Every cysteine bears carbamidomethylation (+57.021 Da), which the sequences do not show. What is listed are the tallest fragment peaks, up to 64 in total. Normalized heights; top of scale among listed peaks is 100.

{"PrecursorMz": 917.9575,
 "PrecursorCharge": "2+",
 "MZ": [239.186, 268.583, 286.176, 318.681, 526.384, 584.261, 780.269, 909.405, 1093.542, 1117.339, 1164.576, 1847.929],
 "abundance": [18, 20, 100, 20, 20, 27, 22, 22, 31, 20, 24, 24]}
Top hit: NAHNFPLDLAAGEQAPVA (highly likely)
PTMs: none
Formula: C81H123N23O26
Theoretical neutral mass: 1833.9010 Da
Bonds covered: 4 of 17
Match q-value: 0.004
Peptide ends: one end was not made by the enzyme
Order not fixed by the main ion series: N1-F5, P6-A10, G12-A15, P16-A18
Peak annotations: y3 286.176 | b5 584.261 | b10 1093.542 | b11 1164.576

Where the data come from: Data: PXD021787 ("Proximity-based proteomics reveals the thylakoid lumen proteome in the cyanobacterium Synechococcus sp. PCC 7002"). Species in the dataset: Synechococcus sp. and Picosynechococcus sp. PCC 7002. Recorded for this sample: strain: PCC 7002; material: cells; medium: A+ medium, 37 °C, continuous light; treatment: biotin-phenol 2.5 mM 30 min then H2O2 10 mM 1 min (APEX2 labelling); extract: streptavidin enrichment of biotinylated proteins, on-bead trypsin digest. Proteolytic enzyme: trypsin. Acquired on Q Exactive HF-X. Peaks come from MaxQuant's processed lists, in which most multiply charged fragments are given as 1+.